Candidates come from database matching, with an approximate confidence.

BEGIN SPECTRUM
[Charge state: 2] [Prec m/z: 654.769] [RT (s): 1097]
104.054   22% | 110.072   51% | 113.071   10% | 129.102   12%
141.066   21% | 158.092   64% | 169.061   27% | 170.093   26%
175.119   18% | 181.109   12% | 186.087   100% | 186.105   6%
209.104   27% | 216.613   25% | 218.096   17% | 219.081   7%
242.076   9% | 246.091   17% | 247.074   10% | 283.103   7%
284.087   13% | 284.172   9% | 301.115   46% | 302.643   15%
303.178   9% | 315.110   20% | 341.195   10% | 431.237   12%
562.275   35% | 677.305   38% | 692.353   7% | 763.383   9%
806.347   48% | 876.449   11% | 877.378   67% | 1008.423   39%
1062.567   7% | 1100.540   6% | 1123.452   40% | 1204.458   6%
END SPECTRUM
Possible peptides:
1) NADMAEDMQQR (confidence 99%)
Modified residues: none
Calculated mass: 1307.5234 Da
Explained intensity: 64%
Bonds covered: 9 of 10
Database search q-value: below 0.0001
Protein match: Dynein light chain (EmuJ_000940900, A0A068YA92)
Location: 31-41
Residues whose order the peaks leave open: N1-A2
Peak annotations: 104.054 imm. M, 158.092 a2, 169.061 b2-NH3, 175.119 y1, 186.087 b2, 219.081 int DM-CO, 247.074 int DM, 283.103 b3-H2O, 284.087 b3-NH3, 301.115 b3, 303.178 y2, 431.237 y3, 562.275 y4, 677.305 y5, 806.347 y6, 877.378 y7, 1008.423 y8, 1123.452 y9

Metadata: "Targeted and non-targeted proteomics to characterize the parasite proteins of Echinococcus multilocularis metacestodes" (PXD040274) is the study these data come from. The sample under study is from Echinococcus multilocularis. The sample: material: metacestode vesicle tissue; method: nanoLC C18, Q Exactive, data-dependent label-free. Digestion protease: trypsin. These are HCD spectra.